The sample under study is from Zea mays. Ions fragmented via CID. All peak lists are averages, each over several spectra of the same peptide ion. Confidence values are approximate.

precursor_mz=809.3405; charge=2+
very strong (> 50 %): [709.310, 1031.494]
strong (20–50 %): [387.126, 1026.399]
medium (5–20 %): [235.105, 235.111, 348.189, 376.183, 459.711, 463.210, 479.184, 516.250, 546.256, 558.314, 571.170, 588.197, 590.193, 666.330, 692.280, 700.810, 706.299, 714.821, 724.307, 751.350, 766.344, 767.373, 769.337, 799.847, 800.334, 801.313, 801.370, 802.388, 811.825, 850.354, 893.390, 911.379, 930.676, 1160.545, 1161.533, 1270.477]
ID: SFLDEDC(+57.02)SPEQYK, probability 99%
Modified residues: carbamidomethylation on C7
Elemental formula: C69H100N16O27S
Monoisotopic mass: 1616.6665 Da
Share of listed intensity explained: 23%
Bonds covered: 6 of 12
Stretches of unproven order: S1-F2, S8-K13
Peak labels:
y6: 751.350
y6++: 376.183
y7: 911.379
y8: 1026.399
y10: 1270.477
y11++: 692.280
b2: 235.105
b3: 348.189
b4: 463.210
y7-H2O: 893.390
precursor-H2O++: 800.334